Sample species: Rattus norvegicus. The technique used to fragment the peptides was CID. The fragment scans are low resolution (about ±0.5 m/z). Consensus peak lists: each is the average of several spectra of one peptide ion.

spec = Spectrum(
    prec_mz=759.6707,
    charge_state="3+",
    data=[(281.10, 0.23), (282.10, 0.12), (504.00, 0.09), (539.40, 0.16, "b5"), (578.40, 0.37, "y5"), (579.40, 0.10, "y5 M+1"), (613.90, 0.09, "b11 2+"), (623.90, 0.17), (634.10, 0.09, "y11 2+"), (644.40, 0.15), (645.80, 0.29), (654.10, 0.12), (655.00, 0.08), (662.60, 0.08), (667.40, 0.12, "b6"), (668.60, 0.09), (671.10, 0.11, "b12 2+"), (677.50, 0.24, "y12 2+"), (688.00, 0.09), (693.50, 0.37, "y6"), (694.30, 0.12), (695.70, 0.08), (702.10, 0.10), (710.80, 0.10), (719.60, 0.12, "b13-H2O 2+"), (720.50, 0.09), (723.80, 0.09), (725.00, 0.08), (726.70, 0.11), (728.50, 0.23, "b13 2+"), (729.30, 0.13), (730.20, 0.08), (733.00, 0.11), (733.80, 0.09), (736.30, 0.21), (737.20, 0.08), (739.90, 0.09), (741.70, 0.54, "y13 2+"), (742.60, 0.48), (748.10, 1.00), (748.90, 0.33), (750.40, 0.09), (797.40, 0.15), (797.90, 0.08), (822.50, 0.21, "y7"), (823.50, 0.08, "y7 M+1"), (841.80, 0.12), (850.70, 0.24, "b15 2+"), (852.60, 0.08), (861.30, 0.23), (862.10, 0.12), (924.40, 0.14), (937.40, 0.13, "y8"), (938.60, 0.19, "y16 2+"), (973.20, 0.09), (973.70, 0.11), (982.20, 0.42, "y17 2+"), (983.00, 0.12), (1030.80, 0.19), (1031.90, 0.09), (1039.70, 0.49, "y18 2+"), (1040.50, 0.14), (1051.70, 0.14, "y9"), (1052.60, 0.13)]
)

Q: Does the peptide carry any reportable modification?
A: The answer is no.

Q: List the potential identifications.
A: AKDSHQQESTNNDEDSTSKR
ID confidence: very strong, 99%

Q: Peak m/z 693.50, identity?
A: That's y6 at m/z 693.50, in other words the last 6 residues (DSTSKR), charge 1+.

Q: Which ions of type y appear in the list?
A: y5, y6, y7, y8, y9, y11, y12, y13, y16, y17 and y18.